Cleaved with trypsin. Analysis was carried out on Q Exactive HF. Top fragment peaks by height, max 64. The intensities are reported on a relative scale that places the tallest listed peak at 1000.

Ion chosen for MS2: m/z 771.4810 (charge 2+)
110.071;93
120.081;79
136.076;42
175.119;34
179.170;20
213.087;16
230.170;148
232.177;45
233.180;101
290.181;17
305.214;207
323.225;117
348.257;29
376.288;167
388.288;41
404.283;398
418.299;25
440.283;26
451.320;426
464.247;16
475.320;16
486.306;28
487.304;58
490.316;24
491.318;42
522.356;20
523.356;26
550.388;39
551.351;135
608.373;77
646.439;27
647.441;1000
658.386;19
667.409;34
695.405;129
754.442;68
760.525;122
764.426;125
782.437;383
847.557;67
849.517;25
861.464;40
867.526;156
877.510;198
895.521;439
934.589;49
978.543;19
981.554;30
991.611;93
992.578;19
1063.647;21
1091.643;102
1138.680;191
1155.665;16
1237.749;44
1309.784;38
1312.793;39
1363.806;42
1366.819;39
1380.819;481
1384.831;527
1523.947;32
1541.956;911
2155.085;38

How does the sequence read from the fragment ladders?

The precursor is at m/z 771.4810, its charge is 2+, and its neutral mass is 1540.947 Da.

We read the y series from the C-terminus, starting from water plus a proton (19.018):
y1 451.320: +432.302 = K(+304.21)
y2 550.388: +99.068 = V
y3 647.441: +97.053 = P
y4 760.525: +113.084 = L/I
y5 847.557: +87.032 = S
y6 934.589: +87.032 = S
y7 991.611: +57.022 = G
y8 1138.680: +147.069 = F
How far from the last y ion to MH+? 403.27 = V with the terminal +304.21

b ions read from the N-terminal end; the starting point is a proton (1.007):
b1 404.283: +403.276 = V with the terminal +304.21
b2 551.351: +147.068 = F
b3 608.373: +57.022 = G
b4 695.405: +87.032 = S
b5 782.437: +87.032 = S
b6 895.521: +113.084 = L/I
b7 992.578: +97.057 = P
b8 1091.643: +99.065 = V
Remaining mass between the last b ion and MH+ - H2O: 432.30 = K(+304.21)

Spectrum assigned to (+304.21)-VFGSSLPVK(+304.21) (calc. 1540.947 Da). The steps do not tell L from I, so the letters chosen there are not shown by the ladders.

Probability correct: 99%
Matched peaks: 647.441 y_3+; 1541.956 precursor+; 895.521 b_6+; 451.320 y_1+; 404.283 b_1+; 782.437 b_5+; 305.214 tag ion; 877.510 b_6-H2O+; 1138.680 y_8+; 376.288 a_1+; 867.526 a_6+; 551.351 b_2+; 695.405 b_4+; 764.426 b_5-H2O+; 760.525 y_4+; 1091.643 b_8+; 991.611 y_7+; 120.081 imm F; 608.373 b_3+; 754.442 a_5+; 847.557 y_5+; 487.304 y_7-H2O++; 934.589 y_6+; 550.388 y_2+; 667.409 a_4+; 523.356 a_2+; 1063.647 a_8+; 992.578 b_7+